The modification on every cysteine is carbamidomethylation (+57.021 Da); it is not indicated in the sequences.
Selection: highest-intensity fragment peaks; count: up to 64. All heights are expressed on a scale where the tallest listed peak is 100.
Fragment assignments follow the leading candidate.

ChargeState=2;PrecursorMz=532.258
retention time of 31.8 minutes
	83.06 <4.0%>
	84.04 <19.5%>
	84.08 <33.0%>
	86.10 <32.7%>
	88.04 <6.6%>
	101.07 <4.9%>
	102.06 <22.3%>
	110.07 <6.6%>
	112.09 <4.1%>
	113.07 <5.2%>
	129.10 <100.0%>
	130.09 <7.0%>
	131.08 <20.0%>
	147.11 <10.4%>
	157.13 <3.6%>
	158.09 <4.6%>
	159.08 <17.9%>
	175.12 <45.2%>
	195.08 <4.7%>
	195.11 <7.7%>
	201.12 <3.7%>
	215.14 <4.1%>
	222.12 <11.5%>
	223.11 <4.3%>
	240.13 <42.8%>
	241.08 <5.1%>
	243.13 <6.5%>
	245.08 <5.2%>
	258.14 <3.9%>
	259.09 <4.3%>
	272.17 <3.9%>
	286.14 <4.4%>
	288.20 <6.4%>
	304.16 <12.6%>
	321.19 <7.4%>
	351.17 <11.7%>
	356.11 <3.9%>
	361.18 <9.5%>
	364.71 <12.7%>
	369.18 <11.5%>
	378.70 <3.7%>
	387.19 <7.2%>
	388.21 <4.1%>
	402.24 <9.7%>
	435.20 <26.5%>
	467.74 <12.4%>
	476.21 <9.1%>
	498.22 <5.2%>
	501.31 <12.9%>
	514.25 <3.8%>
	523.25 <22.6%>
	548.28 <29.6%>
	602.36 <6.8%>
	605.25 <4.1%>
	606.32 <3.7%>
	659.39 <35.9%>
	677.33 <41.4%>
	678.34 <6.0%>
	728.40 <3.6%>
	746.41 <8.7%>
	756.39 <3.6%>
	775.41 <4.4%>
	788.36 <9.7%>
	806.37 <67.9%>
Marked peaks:
m/z 175.12: y1 +R
m/z 304.16: y2 +E
m/z 435.20: y3 +M
m/z 548.28: y4 +L
m/z 677.33: y5 +E
m/z 806.37: y6 +E
m/z 467.74: y7^2 +K
m/z 258.14: b2 +EK
m/z 387.19: b3 +E
m/z 158.09: y1-NH3
m/z 788.36: y6-H2O
m/z 240.13: b2-H2O
m/z 369.18: b3-H2O
m/z 498.22: b4-H2O
m/z 102.06: a1
m/z 523.25: precursor-H2O^2
m/z 215.14: int. EL-CO
m/z 241.08: int. EE-H2O
m/z 243.13: int. EL
m/z 259.09: int. EE
m/z 84.04: imm(E-H2O)
m/z 84.08: imm(K-NH3)
m/z 86.10: imm(L/I)
m/z 112.09: imm(R-NH3)
Best candidate: EKEELMER, 99%
Modifications: none; Elemental formula: C43H74N12O17S; Calculated mass: 1062.5016 Da; Share of listed intensity explained: 54%; Bond coverage: 7 of 7; Neutral mass: 1062.501 Da

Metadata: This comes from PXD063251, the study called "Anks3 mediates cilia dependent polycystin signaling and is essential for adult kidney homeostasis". Sample origin: Mus musculus. Recorded for this sample: strain: Pkd1 flox/flox; Pax8rtTA; TetOCre; material: primary kidney cell culture; extract: anti-Anks3 immunoprecipitate, 75 kDa gel band. The protease here was trypsin. Acquisition instrument: Q Exactive Plus.